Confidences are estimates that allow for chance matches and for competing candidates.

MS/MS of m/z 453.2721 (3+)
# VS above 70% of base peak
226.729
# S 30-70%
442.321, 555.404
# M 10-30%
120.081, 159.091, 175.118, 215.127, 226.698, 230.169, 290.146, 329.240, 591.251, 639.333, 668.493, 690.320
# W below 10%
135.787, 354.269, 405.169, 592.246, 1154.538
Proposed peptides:
1. (+229.16)-VLLLVWDDR, favoured, 80%
2. (+229.16)-VILLVWDDR, outside chance, 20%
Matched peaks, assuming the first:
- b2+, 442.32
- b3+, 555.40
- y2+, 290.15
- y1+, 175.12
- y4+, 591.25
- b4+, 668.49
- b1+, 329.24
- tag ion, 230.17
- y5+, 690.32
- immonium W, 159.09
- y4+ isotope, 592.25
- y3+, 405.17

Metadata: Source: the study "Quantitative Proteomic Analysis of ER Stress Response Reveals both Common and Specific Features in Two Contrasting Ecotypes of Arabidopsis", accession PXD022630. The sample comes from Arabidopsis thaliana. Conditions of this sample: material: whole seedlings. The digesting enzyme was trypsin. How were the spectra acquired? On Q Exactive, using HCD.